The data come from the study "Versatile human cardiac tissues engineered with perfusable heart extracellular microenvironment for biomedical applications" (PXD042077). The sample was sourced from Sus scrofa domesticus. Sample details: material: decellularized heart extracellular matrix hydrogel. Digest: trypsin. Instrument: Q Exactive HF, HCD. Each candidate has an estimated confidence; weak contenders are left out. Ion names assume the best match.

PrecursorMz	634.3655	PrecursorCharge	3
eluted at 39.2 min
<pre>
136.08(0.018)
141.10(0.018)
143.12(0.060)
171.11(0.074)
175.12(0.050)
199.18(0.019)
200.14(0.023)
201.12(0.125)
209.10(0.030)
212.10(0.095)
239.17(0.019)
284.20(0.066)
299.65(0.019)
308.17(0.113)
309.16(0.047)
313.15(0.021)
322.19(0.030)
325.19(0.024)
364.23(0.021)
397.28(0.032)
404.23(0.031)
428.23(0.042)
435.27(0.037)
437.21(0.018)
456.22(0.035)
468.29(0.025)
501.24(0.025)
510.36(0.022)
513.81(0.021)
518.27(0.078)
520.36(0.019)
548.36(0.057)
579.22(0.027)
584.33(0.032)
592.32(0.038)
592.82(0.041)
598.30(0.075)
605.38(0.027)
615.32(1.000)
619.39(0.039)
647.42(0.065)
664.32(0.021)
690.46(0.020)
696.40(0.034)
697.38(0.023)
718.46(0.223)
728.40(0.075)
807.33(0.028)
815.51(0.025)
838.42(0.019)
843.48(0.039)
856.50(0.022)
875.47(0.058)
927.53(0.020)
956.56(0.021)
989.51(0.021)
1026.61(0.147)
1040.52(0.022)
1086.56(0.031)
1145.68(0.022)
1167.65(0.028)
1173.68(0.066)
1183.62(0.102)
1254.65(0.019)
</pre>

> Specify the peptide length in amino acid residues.
17 residues in total.

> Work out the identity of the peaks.
175.12: y1; 404.23: y3; 518.27: y4; 615.32: y5; 308.17: y5^2; 728.40: y6; 875.47: y7; 989.51: y8; 1183.62: y10; 592.32: y10^2; 171.11: b2; 284.20: b3; 397.28: b4; 510.36: b5; 647.42: b6; 718.46: b7; 815.51: b8; 1026.61: b10; 513.81: b10^2; 1173.68: b11; 501.24: y4-NH3; 598.30: y5-NH3; 299.65: y5-NH3^2; 143.12: a2; 690.46: a7; 1145.68: a11; 209.10: int HA; 212.10: int PN; 309.16: int PPN; 313.15: int PNT; 322.19: int IHA; 325.19: int LPN; 364.23: int LIH; 435.27: int LIHA; 456.22: int PPNF; 592.82: y10^2 13C

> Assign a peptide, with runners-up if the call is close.
VALLIHAPPNFLPNTQR
ID confidence: 99%

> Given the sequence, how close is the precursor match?
m/z calculated: 634.3634. Resulting error: +3.3 ppm.

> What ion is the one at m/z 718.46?
The peak at m/z 718.46 is assigned to b7, which represents the first 7 residues (VALLIHA), charge 1+.

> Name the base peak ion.
Ion: y5. m/z: 615.32. Corresponds to the last 5 residues (PNTQR), charge 1+.